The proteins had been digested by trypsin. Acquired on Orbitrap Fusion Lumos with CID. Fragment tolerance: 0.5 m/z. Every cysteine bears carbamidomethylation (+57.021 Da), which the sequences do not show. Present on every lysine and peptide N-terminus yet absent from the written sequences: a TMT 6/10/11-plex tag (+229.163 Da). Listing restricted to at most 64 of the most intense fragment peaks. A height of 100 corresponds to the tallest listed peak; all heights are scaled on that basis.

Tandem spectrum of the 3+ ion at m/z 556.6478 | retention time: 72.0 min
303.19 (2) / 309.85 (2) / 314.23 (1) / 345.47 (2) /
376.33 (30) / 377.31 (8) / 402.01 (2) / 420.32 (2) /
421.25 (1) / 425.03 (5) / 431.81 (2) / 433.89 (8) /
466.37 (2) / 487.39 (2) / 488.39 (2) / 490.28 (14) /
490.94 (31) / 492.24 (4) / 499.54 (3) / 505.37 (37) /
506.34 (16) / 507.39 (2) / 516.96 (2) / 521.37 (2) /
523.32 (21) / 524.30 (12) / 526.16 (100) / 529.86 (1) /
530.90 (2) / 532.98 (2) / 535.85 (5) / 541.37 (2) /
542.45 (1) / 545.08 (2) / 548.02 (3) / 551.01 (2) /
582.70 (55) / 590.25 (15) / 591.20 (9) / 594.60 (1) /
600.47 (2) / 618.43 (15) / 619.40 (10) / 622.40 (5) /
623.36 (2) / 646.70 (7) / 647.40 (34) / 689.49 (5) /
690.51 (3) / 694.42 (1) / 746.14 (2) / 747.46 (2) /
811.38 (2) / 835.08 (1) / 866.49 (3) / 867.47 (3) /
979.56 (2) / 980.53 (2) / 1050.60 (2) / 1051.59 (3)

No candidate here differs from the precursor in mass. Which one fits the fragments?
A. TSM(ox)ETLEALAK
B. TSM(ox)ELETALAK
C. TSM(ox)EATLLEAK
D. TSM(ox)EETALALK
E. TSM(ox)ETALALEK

Pick E, TSM(ox)ETALALEK.

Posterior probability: 0.99
Labelled peaks: y3++ 309.85; y1 376.33; y1 iso1 377.31; y5++ 402.01; b6++ 433.89; y2-H2O 487.39; b7++ 490.28; y2 505.37; y2 iso1 506.34; b8++ 526.16; b9++ 582.70; y3 618.43; y4 689.49; b6 866.49; b7 979.56; b8 1050.60